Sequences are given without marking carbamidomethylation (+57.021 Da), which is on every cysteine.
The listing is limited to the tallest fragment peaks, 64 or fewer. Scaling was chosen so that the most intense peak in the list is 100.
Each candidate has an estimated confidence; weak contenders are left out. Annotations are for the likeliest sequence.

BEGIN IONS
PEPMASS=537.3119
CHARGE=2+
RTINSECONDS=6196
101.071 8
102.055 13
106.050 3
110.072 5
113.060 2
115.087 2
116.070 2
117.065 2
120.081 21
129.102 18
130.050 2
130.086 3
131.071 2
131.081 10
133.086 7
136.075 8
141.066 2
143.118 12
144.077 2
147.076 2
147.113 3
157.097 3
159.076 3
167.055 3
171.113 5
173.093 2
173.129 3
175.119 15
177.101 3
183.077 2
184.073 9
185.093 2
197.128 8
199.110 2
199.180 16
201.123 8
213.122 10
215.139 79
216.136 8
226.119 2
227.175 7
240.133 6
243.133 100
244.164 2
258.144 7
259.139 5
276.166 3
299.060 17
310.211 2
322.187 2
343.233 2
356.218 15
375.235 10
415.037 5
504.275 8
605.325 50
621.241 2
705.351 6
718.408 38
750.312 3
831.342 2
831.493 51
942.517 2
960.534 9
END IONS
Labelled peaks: y(1) at 175.119; y(2) at 276.166; y(3) at 375.235; y(4) at 504.275; y(5) at 605.325; y(6) at 718.408; y(7) at 831.493; y(8) at 960.534; b(2) at 243.133; b(3) at 356.218; y(2)-NH3 at 259.139; y(8)-H2O at 942.517; a(2) at 215.139; internal VT-CO at 173.129; internal LL-CO at 199.180; internal VT at 201.123; internal LL at 227.175; E immonium at 102.055
Possible identities:
1. LELLTEVTR (99%)
Formula: C47H84N12O16
Calculated monoisotopic mass: 1072.6128 Da
Matched intensity: 65%
Bond coverage: 8 of 8
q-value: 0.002
Protein: Caspase-14 (CASP14, P31944)
Protein positions: 203-211
Organism: Homo sapiens

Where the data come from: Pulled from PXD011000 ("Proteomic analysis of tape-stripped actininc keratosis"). Species: Homo sapiens. Experimental condition: material: skin stratum corneum (tape strip); clinical group: normal skin. The digest was prepared with trypsin. Spectra were recorded on Q Exactive using HCD fragmentation.